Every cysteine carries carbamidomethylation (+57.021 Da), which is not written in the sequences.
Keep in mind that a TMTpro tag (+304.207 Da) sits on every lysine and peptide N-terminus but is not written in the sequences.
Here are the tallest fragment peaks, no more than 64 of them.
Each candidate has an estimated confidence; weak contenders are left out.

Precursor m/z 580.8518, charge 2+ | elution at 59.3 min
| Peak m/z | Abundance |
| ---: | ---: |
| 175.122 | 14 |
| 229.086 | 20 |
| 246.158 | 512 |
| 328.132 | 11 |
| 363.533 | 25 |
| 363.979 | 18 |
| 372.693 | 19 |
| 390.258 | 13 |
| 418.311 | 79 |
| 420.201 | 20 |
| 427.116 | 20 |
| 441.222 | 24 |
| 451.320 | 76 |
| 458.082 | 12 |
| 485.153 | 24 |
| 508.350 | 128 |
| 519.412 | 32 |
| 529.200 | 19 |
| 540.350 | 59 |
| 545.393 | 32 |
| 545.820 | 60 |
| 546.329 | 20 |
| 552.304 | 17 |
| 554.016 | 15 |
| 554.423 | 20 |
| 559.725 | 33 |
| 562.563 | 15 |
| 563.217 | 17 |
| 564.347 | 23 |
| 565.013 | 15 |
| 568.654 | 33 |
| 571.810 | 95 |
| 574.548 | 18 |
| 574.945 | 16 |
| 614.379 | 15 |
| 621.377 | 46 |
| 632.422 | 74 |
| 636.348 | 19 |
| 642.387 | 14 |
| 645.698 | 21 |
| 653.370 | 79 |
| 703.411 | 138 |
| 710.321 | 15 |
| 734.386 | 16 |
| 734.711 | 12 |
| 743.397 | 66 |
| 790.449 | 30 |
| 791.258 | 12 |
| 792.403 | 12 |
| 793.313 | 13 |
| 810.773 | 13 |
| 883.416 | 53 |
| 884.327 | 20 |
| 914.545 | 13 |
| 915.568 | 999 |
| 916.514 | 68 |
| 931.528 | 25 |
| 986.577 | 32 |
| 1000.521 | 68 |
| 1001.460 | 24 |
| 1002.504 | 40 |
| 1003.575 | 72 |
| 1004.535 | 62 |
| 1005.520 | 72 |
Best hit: LTIAPDAR (prob. 98%)
PTMs: only the fixed ones
Monoisotopic mass: 1159.6886 Da
Precursor mass error: +0.4 ppm
Protein: Acetyltransferase (KY5_8048, A0A291QNE5)
Neutral mass: 1159.689 Da
Matched peaks: 175.122 y1, 246.158 y2, 642.387 y6, 743.397 y7, 418.311 b1, 632.422 b3, 915.568 b6, 986.577 b7, 441.222 y4-NH3

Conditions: The material is from Streptomyces formicae. Recorded for this sample: material: whole-cell biomass; medium: SFM agar; time: 5 days growth. Protein digestion was performed with trypsin. Recorded with CID fragmentation (instrument: Orbitrap Eclipse).